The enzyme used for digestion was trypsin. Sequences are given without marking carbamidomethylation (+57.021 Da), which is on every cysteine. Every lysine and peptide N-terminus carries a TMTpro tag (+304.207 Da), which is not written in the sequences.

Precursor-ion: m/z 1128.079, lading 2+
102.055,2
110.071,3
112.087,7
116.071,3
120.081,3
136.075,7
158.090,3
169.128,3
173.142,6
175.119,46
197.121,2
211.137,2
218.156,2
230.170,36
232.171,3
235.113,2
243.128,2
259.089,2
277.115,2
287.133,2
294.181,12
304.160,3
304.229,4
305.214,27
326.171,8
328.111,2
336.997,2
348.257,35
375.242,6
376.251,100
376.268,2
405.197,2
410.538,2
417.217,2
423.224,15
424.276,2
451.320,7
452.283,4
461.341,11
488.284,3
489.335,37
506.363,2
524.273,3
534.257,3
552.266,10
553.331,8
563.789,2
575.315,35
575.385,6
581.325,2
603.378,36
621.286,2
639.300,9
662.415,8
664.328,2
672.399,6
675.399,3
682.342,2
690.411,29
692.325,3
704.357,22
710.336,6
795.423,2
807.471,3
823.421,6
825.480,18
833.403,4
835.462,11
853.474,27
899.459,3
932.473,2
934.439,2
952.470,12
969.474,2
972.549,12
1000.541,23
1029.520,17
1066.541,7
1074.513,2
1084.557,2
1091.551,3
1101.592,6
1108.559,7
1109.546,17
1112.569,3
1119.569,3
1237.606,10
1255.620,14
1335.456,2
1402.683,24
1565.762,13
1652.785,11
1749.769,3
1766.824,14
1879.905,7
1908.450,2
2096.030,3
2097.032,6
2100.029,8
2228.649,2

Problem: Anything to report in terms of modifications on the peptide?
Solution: The answer is no.

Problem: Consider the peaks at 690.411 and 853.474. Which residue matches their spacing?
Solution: A difference of 163.063 is observed; it matches tyrosine (Y), residue mass 163.063.

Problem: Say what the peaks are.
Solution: 175.119 y1 | 304.160 y2 | 488.284 y4 | 575.315 y5 | 704.357 y6 | 833.403 y7 | 932.473 y8 | 1029.520 y9 | 563.789 y10²⁺ | 1255.620 y11 | 1402.683 y12 | 1652.785 y14 | 1766.824 y15 | 1879.905 y16 | 376.251 b1 | 489.335 b2 | 603.378 b3 | 690.411 b4 | 853.474 b5 | 1000.541 b6 | 158.090 y1-NH3 | 287.133 y2-NH3 | 1108.559 y10-H2O | 1109.546 y10-NH3 | 1237.606 y11-H2O | 672.399 b4-H2O | 835.462 b5-H2O | 348.257 a1 | 461.341 a2 | 575.385 a3 | 662.415 a4 | 825.480 a5 | 972.549 a6 | 1119.569 p-NH3²⁺ | 294.181 internal PPV | 326.171 internal PVE | 423.224 internal EPPV | 552.266 internal PPVEE | 639.300 internal PPVEES | 102.055 immonium E | 112.087 immonium R-NH3 | 120.081 immonium F | 136.075 immonium Y | 305.214 tag ion

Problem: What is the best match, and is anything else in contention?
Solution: ALNSYFEPPVEESALER
Posterior probability: 99%

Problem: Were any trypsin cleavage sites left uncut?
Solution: No, none.